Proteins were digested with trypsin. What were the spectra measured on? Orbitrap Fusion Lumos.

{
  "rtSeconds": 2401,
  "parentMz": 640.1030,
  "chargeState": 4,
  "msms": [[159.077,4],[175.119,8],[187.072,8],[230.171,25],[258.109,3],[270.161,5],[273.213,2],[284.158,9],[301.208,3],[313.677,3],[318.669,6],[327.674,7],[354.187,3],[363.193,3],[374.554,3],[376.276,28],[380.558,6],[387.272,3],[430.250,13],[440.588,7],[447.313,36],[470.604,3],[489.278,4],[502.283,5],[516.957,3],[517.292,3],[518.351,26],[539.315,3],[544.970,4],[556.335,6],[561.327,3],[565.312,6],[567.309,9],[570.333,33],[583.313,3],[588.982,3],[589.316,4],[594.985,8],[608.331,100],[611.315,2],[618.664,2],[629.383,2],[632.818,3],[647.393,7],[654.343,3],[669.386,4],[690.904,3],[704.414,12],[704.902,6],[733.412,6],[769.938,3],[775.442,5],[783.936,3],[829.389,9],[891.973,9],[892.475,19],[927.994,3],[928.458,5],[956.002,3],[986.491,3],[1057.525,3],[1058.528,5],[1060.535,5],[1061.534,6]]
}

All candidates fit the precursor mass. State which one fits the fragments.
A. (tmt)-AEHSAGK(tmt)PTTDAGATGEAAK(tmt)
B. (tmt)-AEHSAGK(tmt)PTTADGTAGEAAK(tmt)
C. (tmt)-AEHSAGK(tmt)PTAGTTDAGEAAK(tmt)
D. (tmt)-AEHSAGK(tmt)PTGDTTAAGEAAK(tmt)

Candidate C, (tmt)-AEHSAGK(tmt)PTAGTTDAGEAAK(tmt). The b and y ions that match come to 17 for A, 20 for B, 23 for C and 20 for D.

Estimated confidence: 99%
Ion assignments:
159.08,SA internal
187.07,DA internal
230.17,cleaved tag
258.11,AGE internal
273.21,a1
284.16,b3++
301.21,b1
318.67,b4-H2O++
327.67,b4++
354.19,b5-H2O++
363.19,b5++
376.28,y1
380.56,b7+++
430.25,b2
447.31,y2
489.28,b11+++
518.35,y3
539.32,a3
561.33,b7-H2O++
567.31,b3
570.33,b7++
594.99,b14+++
618.66,b15+++
629.38,y4-H2O
647.39,y4
654.34,b4
669.39,b9++
704.41,y5
704.90,b10++
733.41,b11++
783.94,b12++
891.97,b14++
956.00,b16++